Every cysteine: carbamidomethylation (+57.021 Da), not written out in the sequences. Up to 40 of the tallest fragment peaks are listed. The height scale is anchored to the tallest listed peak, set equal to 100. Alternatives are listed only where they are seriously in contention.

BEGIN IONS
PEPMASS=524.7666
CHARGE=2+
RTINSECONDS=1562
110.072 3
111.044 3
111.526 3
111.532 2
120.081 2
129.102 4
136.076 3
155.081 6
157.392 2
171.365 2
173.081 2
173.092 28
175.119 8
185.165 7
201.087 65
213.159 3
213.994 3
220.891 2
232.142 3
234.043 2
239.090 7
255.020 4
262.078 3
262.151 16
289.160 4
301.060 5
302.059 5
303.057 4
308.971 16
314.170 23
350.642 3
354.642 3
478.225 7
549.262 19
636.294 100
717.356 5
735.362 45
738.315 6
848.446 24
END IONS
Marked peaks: y1 +R 175.119, y2 +S 262.151, y4 +SE 478.225, y5 +A 549.262, y6 +S 636.294, y7 +V 735.362, y8 +I 848.446, b2 +AE 201.087, b3 +I 314.170, y7-H2O 717.356, a2 173.092, int. IV-CO 185.165, int. IV 213.159
Peptide call: AEIVSASESR [secure]
Modifications: none; Precursor error: -1.0 ppm; Matched intensity: 78%; Neutral mass: 1047.519 Da; Residues whose order the peaks leave open: A1-E2, S7-E8

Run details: The material is from Homo sapiens. Enzyme: trypsin. The technique used to fragment the peptides was HCD.